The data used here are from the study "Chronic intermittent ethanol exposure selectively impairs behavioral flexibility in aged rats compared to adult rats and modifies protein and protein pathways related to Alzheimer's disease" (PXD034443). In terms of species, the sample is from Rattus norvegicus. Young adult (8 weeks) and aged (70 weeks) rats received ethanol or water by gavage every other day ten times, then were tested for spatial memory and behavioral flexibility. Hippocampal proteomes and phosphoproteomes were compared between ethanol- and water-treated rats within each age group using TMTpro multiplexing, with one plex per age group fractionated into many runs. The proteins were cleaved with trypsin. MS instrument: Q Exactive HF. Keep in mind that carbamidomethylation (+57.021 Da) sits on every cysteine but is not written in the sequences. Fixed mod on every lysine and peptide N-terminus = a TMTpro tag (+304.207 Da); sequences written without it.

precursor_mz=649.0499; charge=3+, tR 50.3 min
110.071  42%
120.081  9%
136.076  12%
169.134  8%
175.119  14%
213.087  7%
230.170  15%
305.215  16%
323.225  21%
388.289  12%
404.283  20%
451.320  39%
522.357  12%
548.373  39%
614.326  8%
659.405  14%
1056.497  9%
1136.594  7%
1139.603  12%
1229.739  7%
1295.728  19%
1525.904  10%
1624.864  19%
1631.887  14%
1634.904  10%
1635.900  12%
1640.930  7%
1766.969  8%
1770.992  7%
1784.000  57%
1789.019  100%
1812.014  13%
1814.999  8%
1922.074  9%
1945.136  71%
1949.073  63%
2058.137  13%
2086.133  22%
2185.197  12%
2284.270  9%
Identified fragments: 175.12 is y1 +R | 1525.90 is y10 | 1229.74 is b5 | 1770.99 is b10 | 1945.14 is prec | 136.08 is immonium Y | 305.22 is cleaved tag
Leading candidate: DKYLTVQNTVR
Estimated confidence: good
Calculated monoisotopic mass: 1944.1290 Da | Precursor mass error: -0.6 ppm | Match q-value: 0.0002 | Taxon: Rattus norvegicus